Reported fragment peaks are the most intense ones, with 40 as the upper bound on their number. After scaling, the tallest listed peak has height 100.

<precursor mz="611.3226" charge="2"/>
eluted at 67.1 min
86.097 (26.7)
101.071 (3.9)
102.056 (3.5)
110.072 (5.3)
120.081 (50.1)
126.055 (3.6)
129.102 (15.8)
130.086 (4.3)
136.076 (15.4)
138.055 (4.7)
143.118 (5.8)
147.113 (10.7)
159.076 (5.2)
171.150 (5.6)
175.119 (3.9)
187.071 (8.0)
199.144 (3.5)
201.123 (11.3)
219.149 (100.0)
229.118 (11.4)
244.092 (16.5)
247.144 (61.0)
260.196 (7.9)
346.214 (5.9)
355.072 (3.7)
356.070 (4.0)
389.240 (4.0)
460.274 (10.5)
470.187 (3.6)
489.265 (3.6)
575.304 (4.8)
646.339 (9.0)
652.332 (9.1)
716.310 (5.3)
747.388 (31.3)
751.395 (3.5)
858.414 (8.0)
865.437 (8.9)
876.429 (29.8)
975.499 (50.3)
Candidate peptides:
1. FVVETADAEIK, probability 99%
Mods: none; Elemental formula: C55H88N12O19; Matched intensity: 83%; Bond coverage: 9 of 10; Observed mass: 1220.631 Da; Order not fixed by the main ion series: F1-V2
Peaks accounted for: 86.097 -> immonium L/I, 102.056 -> immonium E, 120.081 -> immonium F, 129.102 -> y1-H2O, 130.086 -> y1-NH3, 147.113 -> y1, 159.076 -> int(AD-CO), 171.150 -> int(VV-CO), 187.071 -> int(AD), 199.144 -> int(VV), 201.123 -> int(VE-CO), 219.149 -> a2, 229.118 -> int(VE), 247.144 -> b2, 260.196 -> y2, 346.214 -> b3, 389.240 -> y3, 460.274 -> y4, 575.304 -> y5, 646.339 -> y6, 747.388 -> y7, 858.414 -> y8-H2O, 876.429 -> y8, 975.499 -> y9

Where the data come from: Digestion was done with trypsin.